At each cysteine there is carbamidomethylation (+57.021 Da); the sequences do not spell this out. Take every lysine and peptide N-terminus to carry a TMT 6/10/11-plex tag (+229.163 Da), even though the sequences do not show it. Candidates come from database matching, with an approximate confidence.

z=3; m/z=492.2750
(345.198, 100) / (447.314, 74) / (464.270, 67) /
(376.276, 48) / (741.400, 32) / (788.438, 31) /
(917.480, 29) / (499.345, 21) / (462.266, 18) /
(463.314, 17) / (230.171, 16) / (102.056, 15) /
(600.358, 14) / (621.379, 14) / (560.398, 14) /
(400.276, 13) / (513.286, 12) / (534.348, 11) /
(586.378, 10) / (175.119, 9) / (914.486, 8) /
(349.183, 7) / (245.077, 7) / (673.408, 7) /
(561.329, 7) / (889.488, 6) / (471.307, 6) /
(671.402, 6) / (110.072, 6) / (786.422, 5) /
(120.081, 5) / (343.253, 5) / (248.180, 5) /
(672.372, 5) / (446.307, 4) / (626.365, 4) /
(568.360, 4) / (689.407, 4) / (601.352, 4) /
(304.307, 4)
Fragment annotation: {"y1 +R": 175.119, "y3 +SS": 349.183, "y4 +L": 462.266, "y5 +V": 561.329, "y6 +Q": 689.407, "y6^2+": 345.198, "b1 +L": 343.253, "b2 +Q": 471.307, "b3 +E": 600.358, "b4 +A": 671.402, "b5 +D": 786.422, "b6 +Q": 914.486, "y6-17": 672.372, "imm. E": 102.056, "whole tag": 230.171}
Best candidate: LQEADQVLSSR 99%
Calculated monoisotopic mass: 1473.7990 Da | Precursor error: +2.8 ppm | Share of listed intensity explained: 33% | Species: Rattus norvegicus | Precursor neutral mass: 1473.803 Da | Order not fixed by the main ion series: none
Apparently also in the isolation window: GLVSSDELAK (3+), giving y1 376.276, b2 400.276, y2 447.314, b3 499.345, y3 560.398, b4 586.378, b5 673.408, b6 788.438, b7 917.480

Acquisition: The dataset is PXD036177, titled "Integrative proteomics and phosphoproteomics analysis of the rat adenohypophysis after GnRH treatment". The sample analysed here came from Rattus norvegicus. Conditions of this sample: material: adenohypophysis; multiplexed conditions: negative control and GnRH (gonadorelin) treated. Protease used: trypsin. The mass spectrometer used was Q Exactive HF, with HCD as the fragmentation method.